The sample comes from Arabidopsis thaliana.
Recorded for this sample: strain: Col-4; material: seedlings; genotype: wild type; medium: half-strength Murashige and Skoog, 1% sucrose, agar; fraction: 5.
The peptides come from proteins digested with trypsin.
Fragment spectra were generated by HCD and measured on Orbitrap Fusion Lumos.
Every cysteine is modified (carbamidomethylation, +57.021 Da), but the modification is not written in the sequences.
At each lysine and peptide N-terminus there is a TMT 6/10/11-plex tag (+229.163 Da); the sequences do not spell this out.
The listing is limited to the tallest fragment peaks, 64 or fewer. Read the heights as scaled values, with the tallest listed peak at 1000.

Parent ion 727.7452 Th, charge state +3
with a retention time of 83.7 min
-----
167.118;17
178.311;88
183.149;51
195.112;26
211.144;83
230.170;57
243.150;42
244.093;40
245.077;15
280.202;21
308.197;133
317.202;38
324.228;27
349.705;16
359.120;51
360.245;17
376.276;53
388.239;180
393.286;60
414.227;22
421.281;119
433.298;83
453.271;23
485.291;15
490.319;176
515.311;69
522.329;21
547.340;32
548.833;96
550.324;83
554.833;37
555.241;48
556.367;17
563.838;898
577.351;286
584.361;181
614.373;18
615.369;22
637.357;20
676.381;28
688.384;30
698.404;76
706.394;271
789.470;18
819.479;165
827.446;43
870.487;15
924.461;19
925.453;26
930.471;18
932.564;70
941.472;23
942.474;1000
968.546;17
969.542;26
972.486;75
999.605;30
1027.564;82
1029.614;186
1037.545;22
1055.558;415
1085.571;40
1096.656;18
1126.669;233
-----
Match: SAPVNEDIPPLLESGGK
Certainty: 99%
Modified residues: only the fixed ones
Monoisotopic mass: 2180.2094 Da
Precursor mass error: +2.0 ppm
Share of listed intensity explained: 88%
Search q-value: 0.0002
Stretches of unproven order: none
Peaks accounted for:
-----
167.118;17 internal PP-CO
178.311;88 unknown
183.149;51 internal IP-CO
195.112;26 internal PP
211.144;83 internal IP
230.170;57 tag ion
243.150;42 unknown
244.093;40 internal NE
245.077;15 internal ED
280.202;21 unknown
308.197;133 internal IPP
317.202;38 b1
324.228;27 internal PLL
349.705;16 unknown
359.120;51 internal NED
360.245;17 a2
376.276;53 y1
388.239;180 b2
393.286;60 unknown
414.227;22 unknown
421.281;119 internal IPPL
433.298;83 y2
453.271;23 internal PLLE
485.291;15 b3
490.319;176 y3
515.311;69 y8 2+
522.329;21 unknown
547.340;32 unknown
548.833;96 unknown
550.324;83 internal PPLLE
554.833;37 y9-H2O 2+
555.241;48 internal PVNED
556.367;17 a4
563.838;898 y9 2+
577.351;286 y4
584.361;181 b4
614.373;18 unknown
615.369;22 unknown
637.357;20 internal PPLLES
676.381;28 unknown
688.384;30 y5-H2O
698.404;76 b5
706.394;271 y5
789.470;18 unknown
819.479;165 y6
827.446;43 b6
870.487;15 unknown
924.461;19 b7-H2O
925.453;26 b7-NH3
930.471;18 unknown
932.564;70 y7
941.472;23 unknown
942.474;1000 b7
968.546;17 unknown
969.542;26 unknown
972.486;75 unknown
999.605;30 unknown
1027.564;82 a8
1029.614;186 y8
1037.545;22 b8-H2O
1055.558;415 b8
1085.571;40 unknown
1096.656;18 unknown
1126.669;233 y9
-----